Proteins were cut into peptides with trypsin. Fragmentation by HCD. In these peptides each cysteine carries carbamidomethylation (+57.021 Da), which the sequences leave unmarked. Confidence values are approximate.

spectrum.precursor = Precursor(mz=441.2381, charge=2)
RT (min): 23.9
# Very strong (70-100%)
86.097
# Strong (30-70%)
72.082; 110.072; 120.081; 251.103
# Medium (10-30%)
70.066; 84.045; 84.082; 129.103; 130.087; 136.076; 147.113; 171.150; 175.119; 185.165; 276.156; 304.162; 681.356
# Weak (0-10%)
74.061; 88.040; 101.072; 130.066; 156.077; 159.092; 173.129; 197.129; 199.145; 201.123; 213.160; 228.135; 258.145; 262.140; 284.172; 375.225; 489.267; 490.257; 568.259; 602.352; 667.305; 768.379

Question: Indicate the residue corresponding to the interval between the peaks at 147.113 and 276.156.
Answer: That is a gap of 129.043, so it matches glutamate (E) (residue mass 129.043).

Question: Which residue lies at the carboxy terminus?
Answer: Residue: lysine (K).

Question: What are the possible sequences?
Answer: {"LSIYEEK": "90%"}

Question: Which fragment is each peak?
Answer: [(86.097, "imm. L/I"), (129.103, "y1-H2O"), (147.113, "y1"), (84.082, "imm. K-NH3"), (136.076, "imm. Y"), (130.087, "y1-NH3"), (84.045, "imm. E-H2O"), (276.156, "y2"), (173.129, "a2"), (258.145, "y2-H2O"), (201.123, "b2"), (568.259, "y4"), (768.379, "y6")]